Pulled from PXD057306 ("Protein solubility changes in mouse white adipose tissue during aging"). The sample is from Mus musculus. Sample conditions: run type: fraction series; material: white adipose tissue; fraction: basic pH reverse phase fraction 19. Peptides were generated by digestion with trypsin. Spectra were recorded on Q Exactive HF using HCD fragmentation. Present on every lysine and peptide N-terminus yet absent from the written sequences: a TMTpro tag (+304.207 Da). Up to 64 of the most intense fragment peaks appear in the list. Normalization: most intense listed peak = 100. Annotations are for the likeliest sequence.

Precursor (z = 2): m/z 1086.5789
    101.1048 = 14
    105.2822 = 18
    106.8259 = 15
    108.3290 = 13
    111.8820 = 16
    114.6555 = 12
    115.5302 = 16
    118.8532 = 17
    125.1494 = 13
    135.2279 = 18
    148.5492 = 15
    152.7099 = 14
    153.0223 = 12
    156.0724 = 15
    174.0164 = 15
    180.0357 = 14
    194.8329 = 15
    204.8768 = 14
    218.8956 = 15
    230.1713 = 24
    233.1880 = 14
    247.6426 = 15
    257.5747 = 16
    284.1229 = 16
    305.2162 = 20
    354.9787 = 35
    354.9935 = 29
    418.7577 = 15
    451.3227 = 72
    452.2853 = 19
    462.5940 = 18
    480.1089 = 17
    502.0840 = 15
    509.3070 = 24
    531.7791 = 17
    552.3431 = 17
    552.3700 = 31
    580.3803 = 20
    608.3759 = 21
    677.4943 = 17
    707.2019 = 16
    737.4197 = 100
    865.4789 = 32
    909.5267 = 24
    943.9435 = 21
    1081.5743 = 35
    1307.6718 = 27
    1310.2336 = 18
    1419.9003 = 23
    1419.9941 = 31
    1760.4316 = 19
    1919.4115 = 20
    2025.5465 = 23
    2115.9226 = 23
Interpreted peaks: 451.3227 is y1 | 552.3700 is y2 | 909.5267 is y5 | 1081.5743 is y7 | 1307.6718 is y9 | 452.2853 is b1 | 509.3070 is b2 | 608.3759 is b3 | 737.4197 is b4 | 865.4789 is b5 | 580.3803 is a3 | 305.2162 is whole tag
Best match: FGVEQPEGDEDLTK
Confidence in the match: near certain
Modifications: only the fixed ones
Elemental formula: C83[13C]14H152N18[15N]4O33
Precursor error: +8.7 ppm
Bond coverage: 9 of 13
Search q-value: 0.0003
Organism: Mus musculus
Order taken from the database: P6-E7, G8-D9, E10-L12